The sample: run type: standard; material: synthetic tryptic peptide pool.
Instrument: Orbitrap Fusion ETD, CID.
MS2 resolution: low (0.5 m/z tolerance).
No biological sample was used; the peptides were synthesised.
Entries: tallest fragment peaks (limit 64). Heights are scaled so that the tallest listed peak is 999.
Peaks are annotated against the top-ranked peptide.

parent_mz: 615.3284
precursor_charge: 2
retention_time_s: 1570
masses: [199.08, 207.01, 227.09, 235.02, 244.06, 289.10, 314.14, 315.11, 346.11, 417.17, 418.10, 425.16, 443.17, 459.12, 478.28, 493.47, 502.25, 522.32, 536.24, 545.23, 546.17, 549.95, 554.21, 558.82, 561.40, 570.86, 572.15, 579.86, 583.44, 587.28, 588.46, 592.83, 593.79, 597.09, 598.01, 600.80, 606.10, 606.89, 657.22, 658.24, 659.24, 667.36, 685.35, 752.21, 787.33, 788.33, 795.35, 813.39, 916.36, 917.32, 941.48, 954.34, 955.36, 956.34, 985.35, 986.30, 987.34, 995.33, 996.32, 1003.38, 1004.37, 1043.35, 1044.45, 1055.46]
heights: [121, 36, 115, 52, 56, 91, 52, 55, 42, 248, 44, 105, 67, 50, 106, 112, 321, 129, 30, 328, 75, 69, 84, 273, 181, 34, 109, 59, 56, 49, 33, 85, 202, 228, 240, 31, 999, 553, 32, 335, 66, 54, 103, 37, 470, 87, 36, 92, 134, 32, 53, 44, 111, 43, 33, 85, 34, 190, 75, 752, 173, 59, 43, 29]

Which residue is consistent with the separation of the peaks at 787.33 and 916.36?
The residue mass of glutamate (E) is 129.04, which matches the gap of 129.03.

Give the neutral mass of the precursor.
(m/z − 1.00728) × 2 = 1228.642 Da.

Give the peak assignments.
289.10 (y2 +NR); 417.17 (y3 +Q); 545.23 (y4 +Q); 658.24 (y5 +L); 787.33 (y6 +E); 916.36 (y7 +E); 1003.38 (y8 +S); 502.25 (y8^2); 558.82 (y9^2 +L); 227.09 (b2 +IL); 314.14 (b3 +S); 443.17 (b4 +E); 572.15 (b5 +E); 685.35 (b6 +L); 813.39 (b7 +Q); 941.48 (b8 +Q); 1055.46 (b9 +N); 985.35 (y8-18); 986.30 (y8-17); 425.16 (b4-18); 554.21 (b5-18); 667.36 (b6-18); 795.35 (b7-18); 199.08 (a2); 606.10 (precursor-18^2); 418.10 (y3 isotope); 546.17 (y4 isotope); 659.24 (y5 isotope); 788.33 (y6 isotope); 917.32 (y7 isotope); 987.34 (y8-17 isotope); 1004.37 (y8 isotope)

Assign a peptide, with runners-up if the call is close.
ILSEELQQNR (near certain)

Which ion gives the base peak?
m/z: 606.10 | Ion: precursor-18^2 | Description: the whole peptide after loss of water

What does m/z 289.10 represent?
m/z 289.10 represents y2, namely the last 2 residues (NR), charge 1+.

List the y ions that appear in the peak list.
y2, y3, y4, y5, y6, y7, y8 and y9.